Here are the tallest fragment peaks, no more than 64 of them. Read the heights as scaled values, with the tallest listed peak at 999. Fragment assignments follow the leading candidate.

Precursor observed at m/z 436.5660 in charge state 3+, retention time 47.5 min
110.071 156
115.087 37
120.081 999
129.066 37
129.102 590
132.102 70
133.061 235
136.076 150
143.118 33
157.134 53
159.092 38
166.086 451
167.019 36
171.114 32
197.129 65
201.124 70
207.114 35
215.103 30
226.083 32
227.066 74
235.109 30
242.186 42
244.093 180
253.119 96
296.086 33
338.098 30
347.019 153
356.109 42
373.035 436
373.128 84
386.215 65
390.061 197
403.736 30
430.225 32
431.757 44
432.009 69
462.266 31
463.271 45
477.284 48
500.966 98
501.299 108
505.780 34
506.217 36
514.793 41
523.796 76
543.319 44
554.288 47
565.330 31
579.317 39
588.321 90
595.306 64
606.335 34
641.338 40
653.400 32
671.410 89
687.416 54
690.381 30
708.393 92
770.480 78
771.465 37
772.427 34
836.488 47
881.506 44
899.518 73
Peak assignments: 166.086 y1+ +F; 253.119 y2+ +S; 595.306 y5+ +KVD; 708.393 y6+ +L; 836.488 y7+ +K; 244.093 b2+ +DQ; 235.109 y2-H2O+; 690.381 y6-H2O+; 523.796 y9-H2O++; 588.321 y10-NH3++; 226.083 b2-H2O+; 227.066 b2-NH3+; 356.109 b3-NH3+; 462.266 b8-NH3++; 120.081 immonium F
Rank 1: DQEVKLKVDSF
Confidence: 0.99
Formula: C58H94N14O20
Calculated mass: 1306.6769 Da
Mass error: -0.5 ppm
Matched intensity: 37%
Bonds covered: 6 of 10
From protein: Proteasome activator complex subunit 3 (PSME3, P61289)
Organism: Homo sapiens

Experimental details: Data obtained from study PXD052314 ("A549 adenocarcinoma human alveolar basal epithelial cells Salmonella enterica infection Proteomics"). Species listed for the study: Escherichia coli and Homo sapiens. Sample details: strain: A549; material: cells. Note that the peptides were measured with no protease digestion. Run on Orbitrap Exploris 480, fragmented with HCD.